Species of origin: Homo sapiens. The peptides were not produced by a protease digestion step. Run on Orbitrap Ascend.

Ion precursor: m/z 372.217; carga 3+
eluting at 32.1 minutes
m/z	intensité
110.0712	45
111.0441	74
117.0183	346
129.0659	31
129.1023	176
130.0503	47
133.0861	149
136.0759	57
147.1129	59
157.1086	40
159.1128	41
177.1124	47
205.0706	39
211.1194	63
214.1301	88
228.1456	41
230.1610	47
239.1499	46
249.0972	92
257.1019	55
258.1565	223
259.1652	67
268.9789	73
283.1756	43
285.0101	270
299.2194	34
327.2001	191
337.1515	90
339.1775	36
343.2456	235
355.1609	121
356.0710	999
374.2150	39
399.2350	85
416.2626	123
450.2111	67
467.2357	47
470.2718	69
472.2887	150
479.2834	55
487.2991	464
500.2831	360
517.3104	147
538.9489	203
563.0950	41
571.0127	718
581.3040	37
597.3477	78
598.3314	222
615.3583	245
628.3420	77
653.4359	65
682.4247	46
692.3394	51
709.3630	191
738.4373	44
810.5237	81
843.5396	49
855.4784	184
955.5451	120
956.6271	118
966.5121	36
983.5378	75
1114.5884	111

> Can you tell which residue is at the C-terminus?
Leucine or isoleucine [L/I].

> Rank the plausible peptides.
* RTLEQARQL (high, 99%)

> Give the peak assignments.
230.1610,a2
258.1565,b2
343.2456,a3
399.2350,y3-NH3
416.2626,y3
470.2718,y4-NH3
472.2887,a4
487.2991,y4
500.2831,b4
598.3314,y5-NH3
615.3583,y5
628.3420,b5
855.4784,b7
955.5451,a8
966.5121,b8-NH3
983.5378,b8